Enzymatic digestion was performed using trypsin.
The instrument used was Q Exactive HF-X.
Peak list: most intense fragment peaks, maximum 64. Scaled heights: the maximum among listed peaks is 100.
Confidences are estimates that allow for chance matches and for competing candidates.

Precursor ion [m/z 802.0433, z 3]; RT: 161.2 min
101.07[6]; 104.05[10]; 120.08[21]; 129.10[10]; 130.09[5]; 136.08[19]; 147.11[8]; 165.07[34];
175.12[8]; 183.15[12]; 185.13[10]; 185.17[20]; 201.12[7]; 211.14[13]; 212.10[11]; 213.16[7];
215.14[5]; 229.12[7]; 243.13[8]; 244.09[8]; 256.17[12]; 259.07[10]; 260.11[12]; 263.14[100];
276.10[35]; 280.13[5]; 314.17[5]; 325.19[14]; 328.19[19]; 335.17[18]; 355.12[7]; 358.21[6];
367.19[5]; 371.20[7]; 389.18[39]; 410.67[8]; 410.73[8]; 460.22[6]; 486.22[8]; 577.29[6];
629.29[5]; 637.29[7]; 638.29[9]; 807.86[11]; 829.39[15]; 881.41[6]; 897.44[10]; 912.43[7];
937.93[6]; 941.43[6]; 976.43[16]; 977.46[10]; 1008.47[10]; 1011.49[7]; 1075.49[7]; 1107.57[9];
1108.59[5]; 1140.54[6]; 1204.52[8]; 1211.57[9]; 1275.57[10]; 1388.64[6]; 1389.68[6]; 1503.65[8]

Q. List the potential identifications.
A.
#1 M[Oxidation]QLQALEADLAEVM[Oxidation]HDLEGMK | very strong, 98%

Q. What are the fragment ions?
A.
immonium Q	101.07
immonium M	104.05
y1-H2O+	129.10
y1-NH3+	130.09
y1+	147.11
b2-CH4SO+	212.10
b2-NH3+	259.07
b2+	276.10
internal-ALE	314.17
b3-CH4SO+	325.19
y3+	335.17
b3+	389.18
y5+	577.29
y11-H2O++	629.29
y11++	638.29
y7+	829.39
y8-CH4SO+	912.43
y8+	976.43
y18++	1008.47
y9-CH4SO+	1011.49
y9+	1075.49
y10-CH4SO+	1140.54
y10+	1204.52
y11-CH4SO+	1211.57
y11+	1275.57
y12+	1388.64

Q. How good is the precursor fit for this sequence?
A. Calc. m/z 802.0446, error -1.6 ppm.

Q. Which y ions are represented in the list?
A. y1, y3, y5, y7, y8, y9, y10, y11, y12 and y18.

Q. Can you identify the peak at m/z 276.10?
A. The peak at m/z 276.10 is b2+: the first 2 residues (MQ), charge 1+.